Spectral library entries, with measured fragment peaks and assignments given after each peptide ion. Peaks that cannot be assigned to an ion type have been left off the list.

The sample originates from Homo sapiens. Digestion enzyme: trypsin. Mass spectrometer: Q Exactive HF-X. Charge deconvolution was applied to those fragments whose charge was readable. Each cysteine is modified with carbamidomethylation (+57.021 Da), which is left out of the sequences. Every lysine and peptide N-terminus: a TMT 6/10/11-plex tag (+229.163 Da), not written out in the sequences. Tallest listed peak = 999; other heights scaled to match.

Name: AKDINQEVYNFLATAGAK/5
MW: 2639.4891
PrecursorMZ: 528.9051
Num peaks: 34
101.071 104 immonium Q
102.055 111 immonium E
120.081 488 immonium F
136.076 343 immonium Y
145.098 76 int AT-CO
173.093 113 int AT
230.171 327 tag ion
234.124 56 int NF-CO
262.119 56 int NF
278.114 221 int YN
286.176 91 int LAT
376.277 773 y1
425.183 81 int YNF
447.314 222 y2
504.336 718 y3
575.373 219 y4
676.421 131 y5
729.447 107 y6-H2O
747.458 109 y6
773.494 999 b3
886.579 350 b4
1000.621 640 b5
1100.685 199 a6
1111.655 89 b6-NH3
1128.681 484 b6
1229.728 159 a7
1240.698 129 b7-NH3
1257.724 880 b7
1339.768 84 b8-NH3
1356.792 411 b8
1519.856 170 b9
1616.875 90 b10-NH3
1633.899 296 b10
1780.970 125 b11
Conf.: 0.99

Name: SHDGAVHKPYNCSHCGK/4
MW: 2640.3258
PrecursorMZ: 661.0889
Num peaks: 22
110.072 635 immonium H
230.171 999 tag ion
317.202 48 b1
349.177 112 b5(2+)
365.698 102 y4(2+)
376.276 104 y1
398.712 47 b6(2+)
433.298 338 y2
467.242 76 b7(2+)
569.289 165 b3
593.330 546 y3
626.311 193 b4
669.355 42 a5
697.350 233 b5
730.389 121 y4
768.423 60 a6
796.416 269 b6
817.418 47 y5
933.476 42 b7
1262.741 103 a8
1290.736 401 b8
1351.609 197 y9
Conf.: 0.99